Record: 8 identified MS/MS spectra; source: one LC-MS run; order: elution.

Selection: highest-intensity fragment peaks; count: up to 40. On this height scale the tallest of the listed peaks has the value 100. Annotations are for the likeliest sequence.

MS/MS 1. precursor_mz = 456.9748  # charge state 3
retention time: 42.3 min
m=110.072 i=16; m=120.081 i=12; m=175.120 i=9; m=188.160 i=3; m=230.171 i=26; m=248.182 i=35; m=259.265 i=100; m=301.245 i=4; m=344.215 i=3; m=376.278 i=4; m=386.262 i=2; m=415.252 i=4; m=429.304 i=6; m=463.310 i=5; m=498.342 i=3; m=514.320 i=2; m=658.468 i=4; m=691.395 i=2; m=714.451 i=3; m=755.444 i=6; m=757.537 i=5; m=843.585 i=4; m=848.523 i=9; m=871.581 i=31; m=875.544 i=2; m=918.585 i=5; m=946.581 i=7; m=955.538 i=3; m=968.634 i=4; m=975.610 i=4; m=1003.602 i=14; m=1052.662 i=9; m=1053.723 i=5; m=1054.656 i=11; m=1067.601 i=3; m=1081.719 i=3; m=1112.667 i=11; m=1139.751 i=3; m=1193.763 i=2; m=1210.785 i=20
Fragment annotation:
175.12	y1 +R
498.34	y4 +PLL
658.47	b2 +(+229.16)-AK(+229.16)
757.54	b3 +V
871.58	b4 +N
968.63	b5 +P
1081.72	b6 +L
843.59	a4
1053.72	a6
230.17	intact tag
Best match: (+229.16)-AK(+229.16)VNPLLR
Reliability: 0.90
Competing matches: none found

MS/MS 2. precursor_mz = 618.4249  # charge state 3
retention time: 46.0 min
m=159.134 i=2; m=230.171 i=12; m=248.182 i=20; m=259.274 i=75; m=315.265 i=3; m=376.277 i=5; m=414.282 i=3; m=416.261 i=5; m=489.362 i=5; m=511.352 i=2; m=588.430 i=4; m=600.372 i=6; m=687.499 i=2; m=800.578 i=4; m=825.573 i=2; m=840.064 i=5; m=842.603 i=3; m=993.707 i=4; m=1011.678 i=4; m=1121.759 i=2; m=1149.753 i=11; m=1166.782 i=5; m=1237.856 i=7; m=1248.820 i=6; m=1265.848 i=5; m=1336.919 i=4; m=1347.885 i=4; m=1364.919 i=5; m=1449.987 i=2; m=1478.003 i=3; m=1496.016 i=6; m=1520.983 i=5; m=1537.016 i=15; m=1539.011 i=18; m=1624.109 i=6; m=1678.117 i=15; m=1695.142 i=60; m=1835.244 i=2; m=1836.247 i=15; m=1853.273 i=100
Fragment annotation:
376.28	y1 +K(+229.16)
489.36	y2 +L
588.43	y3 +V
687.50	y4 +V
1011.68	y7 +PVQ
842.60	b3 +(+229.16)-VK(+229.16)R
1166.78	b6 +PVQ
1265.85	b7 +V
1364.92	b8 +V
1478.00	b9 +L
825.57	b3-NH3
511.35	b5-NH3 2+
1149.75	b6-NH3
1248.82	b7-NH3
1347.89	b8-NH3
1237.86	a7
1336.92	a8
1853.27	parent
230.17	intact tag
Best match: (+229.16)-VK(+229.16)RPVQVVLK(+229.16)
Reliability: 0.90
Competing matches: none found
Protein match: Surfactin synthase subunit 3 (srfAC, Q08787) | Location: 75-84

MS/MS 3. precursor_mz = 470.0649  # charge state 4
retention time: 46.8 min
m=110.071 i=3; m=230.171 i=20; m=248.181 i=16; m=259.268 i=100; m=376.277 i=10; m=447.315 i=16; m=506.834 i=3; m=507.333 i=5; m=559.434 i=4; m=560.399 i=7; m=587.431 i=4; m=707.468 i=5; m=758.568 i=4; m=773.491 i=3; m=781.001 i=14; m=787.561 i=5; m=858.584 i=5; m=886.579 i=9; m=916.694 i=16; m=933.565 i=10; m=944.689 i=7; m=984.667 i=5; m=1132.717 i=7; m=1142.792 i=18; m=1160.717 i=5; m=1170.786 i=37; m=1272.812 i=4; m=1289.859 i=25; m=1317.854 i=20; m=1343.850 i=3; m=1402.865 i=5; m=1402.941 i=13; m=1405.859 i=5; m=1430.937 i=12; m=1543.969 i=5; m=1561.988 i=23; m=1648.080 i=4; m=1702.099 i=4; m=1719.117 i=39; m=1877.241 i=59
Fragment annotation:
376.28	y1 +K(+229.16)
447.32	y2 +A
560.40	y3 +L
707.47	y4 +F
933.57	y6 +PE
587.43	b1 +(+229.16)-K(+229.16)
944.69	b2 +K(+229.16)
1170.79	b4 +PE
1317.85	b5 +F
1430.94	b6 +L
1272.81	y7-H2O
559.43	a1
916.69	a2
1142.79	a4
1289.86	a5
1402.94	a6
1877.24	parent
230.17	intact tag
Best match: (+229.16)-K(+229.16)K(+229.16)PEFLAK(+229.16)
Reliability: 0.99
Competing matches: none found
Protein match: ATP-dependent RNA helicase DbpA (dbpA, P42305) | Location: 377-384

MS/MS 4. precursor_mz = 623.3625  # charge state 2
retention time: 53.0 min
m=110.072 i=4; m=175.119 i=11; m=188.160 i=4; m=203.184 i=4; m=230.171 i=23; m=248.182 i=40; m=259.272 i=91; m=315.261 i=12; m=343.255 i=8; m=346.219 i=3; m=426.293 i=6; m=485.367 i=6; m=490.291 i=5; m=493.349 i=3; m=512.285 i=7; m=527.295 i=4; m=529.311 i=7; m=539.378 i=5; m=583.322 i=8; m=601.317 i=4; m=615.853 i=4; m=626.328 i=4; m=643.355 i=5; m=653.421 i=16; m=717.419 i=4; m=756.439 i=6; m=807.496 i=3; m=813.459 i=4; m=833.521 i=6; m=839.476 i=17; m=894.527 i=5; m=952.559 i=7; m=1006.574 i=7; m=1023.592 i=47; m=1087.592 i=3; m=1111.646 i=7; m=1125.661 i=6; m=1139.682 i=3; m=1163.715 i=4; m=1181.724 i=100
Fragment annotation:
175.12	y1 +R
529.31	y5
643.36	y6 +N
756.44	y7 +I
343.26	b1 +(+229.16)-L
490.29	b2 +M(+15.99)
717.42	b4 +IN
512.29	y5-NH3
626.33	y6-NH3
839.48	y8-CH4SO
426.29	b2-CH4SO
539.38	b3-CH4SO
653.42	b4-CH4SO
807.50	b6-CH4SO
894.53	b7-CH4SO
315.26	a1
230.17	intact tag
Best match: (+229.16)-LM(+15.99)INPGSIR
Reliability: 0.90
Competing matches: none found
Protein match: Probable metallophosphoesterase YsnB (ysnB, P94559) | Location: 120-128

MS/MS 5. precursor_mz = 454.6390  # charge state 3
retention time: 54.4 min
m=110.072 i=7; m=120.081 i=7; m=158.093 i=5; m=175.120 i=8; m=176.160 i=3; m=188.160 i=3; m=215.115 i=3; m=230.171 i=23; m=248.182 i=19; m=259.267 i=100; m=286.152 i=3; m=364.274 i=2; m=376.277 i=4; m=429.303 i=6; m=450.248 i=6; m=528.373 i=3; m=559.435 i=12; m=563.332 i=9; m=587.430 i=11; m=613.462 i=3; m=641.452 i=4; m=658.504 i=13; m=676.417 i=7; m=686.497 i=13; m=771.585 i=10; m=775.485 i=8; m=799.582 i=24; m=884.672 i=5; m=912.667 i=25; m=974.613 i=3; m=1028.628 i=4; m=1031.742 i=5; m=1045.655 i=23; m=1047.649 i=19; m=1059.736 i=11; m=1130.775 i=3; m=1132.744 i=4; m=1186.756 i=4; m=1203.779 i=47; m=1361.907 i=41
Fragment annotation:
175.12	y1 +R
450.25	y4 +FAG
563.33	y5 +L
676.42	y6 +I
775.49	y7 +V
587.43	b1 +(+229.16)-K(+229.16)
686.50	b2 +V
799.58	b3 +I
912.67	b4 +L
1059.74	b5 +F
1130.78	b6 +A
158.09	y1-NH3
215.12	y2-NH3
286.15	y3-NH3
559.44	a1
658.50	a2
771.59	a3
884.67	a4
1031.74	a5
1361.91	parent
120.08	F immonium
230.17	intact tag
Best match: (+229.16)-K(+229.16)VILFAGR
Reliability: 0.99
Competing matches: none found
Protein match: Putative glycosyltransferase YtcC (ytcC, O34413) | Location: 192-199

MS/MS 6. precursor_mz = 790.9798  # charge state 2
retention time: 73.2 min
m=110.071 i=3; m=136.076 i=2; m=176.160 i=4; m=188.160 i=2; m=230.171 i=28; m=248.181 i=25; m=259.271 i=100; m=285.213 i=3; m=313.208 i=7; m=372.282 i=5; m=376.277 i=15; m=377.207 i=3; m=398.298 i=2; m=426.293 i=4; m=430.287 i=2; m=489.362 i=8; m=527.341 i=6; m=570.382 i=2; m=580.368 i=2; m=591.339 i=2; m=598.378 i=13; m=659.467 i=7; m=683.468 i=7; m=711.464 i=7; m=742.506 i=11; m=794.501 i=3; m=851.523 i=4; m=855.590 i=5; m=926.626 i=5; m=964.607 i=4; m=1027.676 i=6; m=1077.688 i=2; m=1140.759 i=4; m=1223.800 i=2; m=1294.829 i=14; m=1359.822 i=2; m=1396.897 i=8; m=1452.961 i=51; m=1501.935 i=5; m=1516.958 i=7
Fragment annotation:
376.28	y1 +K(+229.16)
489.36	y2 +L
659.47	y4 +GI
377.21	b1 +(+229.16)-M(+15.99)
591.34	b3 +IT
742.51	y5-CH4SO
855.59	y6-CH4SO
926.63	y7-CH4SO
1027.68	y8-CH4SO
1140.76	y9-CH4SO
426.29	b2-CH4SO
527.34	b3-CH4SO
598.38	b4-CH4SO
711.46	b5-CH4SO
230.17	intact tag
Best match: (+229.16)-M(+15.99)ITAIM(+15.99)GILK(+229.16)
Reliability: 0.90
Competing matches: none found
Protein match: Surfactin synthase subunit 1 (srfAA, P27206) | Location: 524-533

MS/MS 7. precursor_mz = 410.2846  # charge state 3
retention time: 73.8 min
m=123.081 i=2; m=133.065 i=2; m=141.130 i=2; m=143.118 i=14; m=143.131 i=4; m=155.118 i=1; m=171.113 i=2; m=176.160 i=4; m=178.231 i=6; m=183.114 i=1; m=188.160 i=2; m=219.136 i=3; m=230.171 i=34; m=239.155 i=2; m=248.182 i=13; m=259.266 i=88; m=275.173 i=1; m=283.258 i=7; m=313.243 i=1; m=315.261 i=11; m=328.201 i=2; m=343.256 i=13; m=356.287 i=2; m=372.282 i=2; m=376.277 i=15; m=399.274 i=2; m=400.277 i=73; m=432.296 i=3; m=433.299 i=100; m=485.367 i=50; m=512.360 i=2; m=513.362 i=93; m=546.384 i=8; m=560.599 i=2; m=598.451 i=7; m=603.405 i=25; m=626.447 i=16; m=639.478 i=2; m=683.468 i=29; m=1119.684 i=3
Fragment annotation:
376.28	y1 +K(+229.16)
433.30	y2 +G
546.38	y3 +L
603.41	y4 +G
343.26	b1 +(+229.16)-I
400.28	b2 +G
513.36	b3 +L
626.45	b4 +I
683.47	b5 +G
315.26	a1
372.28	a2
485.37	a3
598.45	a4
143.12	int GL-CO
171.11	int GL
230.17	intact tag
Best match: (+229.16)-IGLIGLGK(+229.16)
Reliability: 0.99
Competing matches: none found
Protein match: Putative 6-phosphogluconate dehydrogenase YqeC (yqeC, P54448) | Location: 3-10

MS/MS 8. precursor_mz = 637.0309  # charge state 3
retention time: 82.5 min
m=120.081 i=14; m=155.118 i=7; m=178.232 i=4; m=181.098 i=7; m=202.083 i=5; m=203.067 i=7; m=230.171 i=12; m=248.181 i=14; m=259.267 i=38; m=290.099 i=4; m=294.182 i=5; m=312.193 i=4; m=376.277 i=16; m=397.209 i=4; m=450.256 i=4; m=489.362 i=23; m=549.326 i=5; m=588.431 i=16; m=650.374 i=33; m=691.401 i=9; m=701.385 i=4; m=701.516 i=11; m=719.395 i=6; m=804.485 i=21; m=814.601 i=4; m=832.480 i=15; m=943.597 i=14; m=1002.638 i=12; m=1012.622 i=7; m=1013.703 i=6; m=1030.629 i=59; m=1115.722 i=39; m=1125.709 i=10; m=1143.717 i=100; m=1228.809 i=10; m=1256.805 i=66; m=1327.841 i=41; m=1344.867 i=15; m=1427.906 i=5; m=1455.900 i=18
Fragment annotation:
943.60	b4
1030.63	b5 +S
1143.72	b6 +L
1256.81	b7 +I
1327.84	b8 +A
1455.90	b9 +Q
202.08	y2-H2O
203.07	y2-NH3
290.10	y3-NH3
1012.62	b5-H2O
1125.71	b6-H2O
1002.64	a5
1115.72	a6
1228.81	a7
1427.91	a9
120.08	F immonium
230.17	intact tag
Best match: (+229.16)-EK(+229.16)INSLIAQFSNS
Reliability: 0.99
Competing matches: none found
Protein match: AB hydrolase superfamily protein YisY (yisY, O06734) | Location: 256-268

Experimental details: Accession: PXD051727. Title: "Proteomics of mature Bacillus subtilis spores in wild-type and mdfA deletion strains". Source organism: Bacillus subtilis PY79. Sample conditions: strain: PY79; material: mature spores; extract: high pH reversed-phase peptide fraction; fraction: 8. The digest was prepared with trypsin. The experiment used Orbitrap Fusion as its mass spectrometer.